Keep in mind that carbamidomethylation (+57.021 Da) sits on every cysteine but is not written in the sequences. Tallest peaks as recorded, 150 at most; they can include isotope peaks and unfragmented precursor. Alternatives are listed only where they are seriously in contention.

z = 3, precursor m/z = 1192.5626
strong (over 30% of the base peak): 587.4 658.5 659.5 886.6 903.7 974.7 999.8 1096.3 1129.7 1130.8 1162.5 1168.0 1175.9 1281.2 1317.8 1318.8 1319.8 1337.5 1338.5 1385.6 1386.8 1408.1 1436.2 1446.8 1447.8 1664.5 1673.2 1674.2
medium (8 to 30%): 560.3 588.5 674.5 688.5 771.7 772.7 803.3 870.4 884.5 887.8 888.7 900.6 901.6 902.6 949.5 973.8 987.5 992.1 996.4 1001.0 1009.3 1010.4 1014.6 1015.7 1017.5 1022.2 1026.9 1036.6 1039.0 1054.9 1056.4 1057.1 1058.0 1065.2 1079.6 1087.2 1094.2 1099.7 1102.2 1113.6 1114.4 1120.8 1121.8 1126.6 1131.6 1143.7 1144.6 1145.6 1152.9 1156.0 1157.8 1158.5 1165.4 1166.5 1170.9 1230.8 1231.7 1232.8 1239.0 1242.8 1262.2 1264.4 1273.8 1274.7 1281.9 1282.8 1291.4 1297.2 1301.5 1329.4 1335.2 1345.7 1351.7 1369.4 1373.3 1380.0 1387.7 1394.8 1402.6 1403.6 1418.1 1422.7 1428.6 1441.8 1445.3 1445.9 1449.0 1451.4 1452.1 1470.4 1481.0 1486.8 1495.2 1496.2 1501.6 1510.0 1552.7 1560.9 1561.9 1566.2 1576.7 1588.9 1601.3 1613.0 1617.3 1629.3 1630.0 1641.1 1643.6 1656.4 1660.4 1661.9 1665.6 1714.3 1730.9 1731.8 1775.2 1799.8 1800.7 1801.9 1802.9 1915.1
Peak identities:
b30++ 1673.2
y12+ 1317.8
y24++ 1337.5
y10+ 1129.7
y20++ 1096.3
y6+ 658.5
b12+ 1385.6
y8+ 886.6
y13+ 1446.8
y13+ isotope 1447.8
y5+ 587.4
y7+ 771.7
y21++ 1152.9
b8+ 902.6
b14+ 1630.0
b8-H2O+ 884.5
b16+ 1801.9
y11+ 1230.8
y9+ 1014.6
y11+ isotope 1231.7
b15+ 1730.9
b23++ 1281.9
y7+ isotope 772.7
b15+ isotope 1731.8
b10-H2O+ 1126.6
y5+ isotope 588.5
b24++ 1345.7
b5+ 560.3
b18++ 1009.3
b6+ 688.5
b16+ isotope 1802.9
b7+ 803.3
y9+ isotope 1015.7
Likeliest peptide: MSDLLQDVNQQLDQ(deam)TANTLESTDQDIANQIRG - very low, 35% or MSDLLQDVN(deam)QQLDQTANTLESTDQDIANQIRG - very low, 20% or MSDLLQDVNQQLDQTAN(deam)TLESTDQDIANQIRG - very low, 15% or MSDLLQDVNQQ(deam)LDQTANTLESTDQDIANQIRG - very low, 10%
Same sequence; the site is what is uncertain.
Precursor neutral mass: 3574.666 Da

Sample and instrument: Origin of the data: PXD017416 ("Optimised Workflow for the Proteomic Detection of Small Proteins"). The specimen is from Bacillus subtilis subsp. subtilis str. 168. Sample details: strain: 168 trp+; material: cells (intracellular proteins); extract: Lys-C digest; method: LTQ Orbitrap Elite, CID. Ions fragmented via CID. Fragment masses are of low resolution, good to about 0.5 m/z.